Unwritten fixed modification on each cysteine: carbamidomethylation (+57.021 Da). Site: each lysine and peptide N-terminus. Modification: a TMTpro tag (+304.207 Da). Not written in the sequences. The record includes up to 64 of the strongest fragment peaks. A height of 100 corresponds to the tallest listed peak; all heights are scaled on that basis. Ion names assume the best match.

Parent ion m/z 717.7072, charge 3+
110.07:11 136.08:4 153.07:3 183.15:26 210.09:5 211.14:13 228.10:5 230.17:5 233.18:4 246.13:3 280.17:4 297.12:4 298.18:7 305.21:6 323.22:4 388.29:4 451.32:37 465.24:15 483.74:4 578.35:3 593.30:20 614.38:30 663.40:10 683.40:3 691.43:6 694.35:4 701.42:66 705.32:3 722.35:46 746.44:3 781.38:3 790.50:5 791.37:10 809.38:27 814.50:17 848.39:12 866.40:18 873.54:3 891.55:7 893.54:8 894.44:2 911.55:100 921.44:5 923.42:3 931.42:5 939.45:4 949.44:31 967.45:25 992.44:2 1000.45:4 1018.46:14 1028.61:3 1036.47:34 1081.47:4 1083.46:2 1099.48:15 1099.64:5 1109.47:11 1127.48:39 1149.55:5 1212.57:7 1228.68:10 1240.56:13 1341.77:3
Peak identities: 136.08 imm. Y; 183.15 internal IP-CO; 211.14 internal IP; 280.17 internal PLS-H2O; 298.18 internal PLS; 305.21 intact tag; 451.32 y1; 465.24 b1; 593.30 b2; 614.38 y2; 683.40 y3-H2O; 694.35 a3; 701.42 y3; 705.32 b3-NH3; 722.35 b3; 781.38 a4; 791.37 b4-H2O; 809.38 b4; 814.50 y4; 848.39 b5-H2O; 866.40 b5; 893.54 y5-H2O; 911.55 y5; 939.45 a6; 949.44 b6-H2O; 967.45 b6; 1099.48 a7; 1109.47 b7-H2O; 1127.48 b7; 1212.57 a8; 1240.56 b8
Candidate sequences:
  CQESGTCIPLSYK, probability 0.99
Mods: only the fixed ones
Molecular formula: C80[13C]14H153N19[15N]4O29S2
Theoretical neutral mass: 2150.0997 Da
Bonds covered: 12 of 12
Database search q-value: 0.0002
Organism: Rattus norvegicus
Neutral mass: 2150.100 Da
Stretches of unproven order: none

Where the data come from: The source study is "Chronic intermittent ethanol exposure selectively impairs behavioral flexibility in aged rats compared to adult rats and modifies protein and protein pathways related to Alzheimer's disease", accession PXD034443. The biological material was derived from Rattus norvegicus. The sample: material: hippocampus; time: aged (70 weeks old at start); tmt mix: ethanol gavage and water gavage rats; fraction: 4. Digestion of the proteins employed trypsin. Data acquired on Q Exactive HF.